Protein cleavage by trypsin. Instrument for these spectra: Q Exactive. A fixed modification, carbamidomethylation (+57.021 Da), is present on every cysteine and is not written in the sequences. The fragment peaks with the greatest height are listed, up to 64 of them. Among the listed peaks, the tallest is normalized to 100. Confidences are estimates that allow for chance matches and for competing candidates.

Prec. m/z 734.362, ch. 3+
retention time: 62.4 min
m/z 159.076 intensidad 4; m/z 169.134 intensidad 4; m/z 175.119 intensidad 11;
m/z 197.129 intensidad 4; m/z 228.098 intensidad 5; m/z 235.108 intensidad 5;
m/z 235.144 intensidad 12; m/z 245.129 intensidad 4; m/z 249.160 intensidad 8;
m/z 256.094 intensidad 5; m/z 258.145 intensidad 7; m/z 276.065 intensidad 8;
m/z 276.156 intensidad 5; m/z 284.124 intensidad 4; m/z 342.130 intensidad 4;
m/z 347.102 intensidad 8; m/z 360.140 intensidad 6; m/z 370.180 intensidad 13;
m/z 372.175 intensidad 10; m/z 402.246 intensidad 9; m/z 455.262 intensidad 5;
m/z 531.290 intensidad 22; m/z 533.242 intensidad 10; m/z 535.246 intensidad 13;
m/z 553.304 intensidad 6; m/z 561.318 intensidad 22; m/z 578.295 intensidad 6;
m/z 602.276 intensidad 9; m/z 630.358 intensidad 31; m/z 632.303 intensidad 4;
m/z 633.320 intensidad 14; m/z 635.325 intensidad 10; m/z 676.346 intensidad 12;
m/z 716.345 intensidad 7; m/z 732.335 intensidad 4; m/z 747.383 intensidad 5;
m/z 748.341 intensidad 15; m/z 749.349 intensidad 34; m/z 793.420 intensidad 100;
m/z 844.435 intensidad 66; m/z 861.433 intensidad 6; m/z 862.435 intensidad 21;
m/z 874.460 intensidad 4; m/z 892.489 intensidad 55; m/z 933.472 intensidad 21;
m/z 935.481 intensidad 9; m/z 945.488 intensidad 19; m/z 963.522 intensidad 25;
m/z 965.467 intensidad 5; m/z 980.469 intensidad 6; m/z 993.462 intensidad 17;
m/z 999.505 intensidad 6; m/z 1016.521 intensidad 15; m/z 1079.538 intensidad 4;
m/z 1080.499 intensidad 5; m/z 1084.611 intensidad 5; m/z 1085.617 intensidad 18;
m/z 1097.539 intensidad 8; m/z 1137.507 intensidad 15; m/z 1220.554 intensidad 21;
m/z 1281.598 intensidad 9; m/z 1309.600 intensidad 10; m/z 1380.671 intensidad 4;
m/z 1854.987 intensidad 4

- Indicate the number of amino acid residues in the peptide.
  19 residues long.

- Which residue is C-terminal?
  R, arginine.

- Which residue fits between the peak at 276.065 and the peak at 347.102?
  Peak-to-peak difference 71.037; matches alanine (A), residue mass 71.037.

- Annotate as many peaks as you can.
  175.119 → y1+
402.246 → y3+
531.290 → y4+
630.358 → y5+
793.420 → y6+
892.489 → y7+
963.522 → y8+
1854.987 → y16+
276.065 → b2+
347.102 → b3+
602.276 → b5+
993.462 → b8+
1080.499 → b9+
1137.507 → b10+
1309.600 → b12+
1220.554 → b11-H2O+
965.467 → a8+
1281.598 → a12+
159.076 → int. GT
235.108 → int. FS
245.129 → int. PF

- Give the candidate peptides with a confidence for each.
  DCAVRPFFSGTAVYVENIR, probability 0.90

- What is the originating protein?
  TrmH family RNA methyltransferase (FUT82_01125, A0AAE6IRC8, Treponema phagedenis), residues 111 to 129 (shared; other genes: 1).

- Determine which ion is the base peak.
  That peak, m/z 793.420, is y6+: the last 6 residues (YVENIR), charge 1+.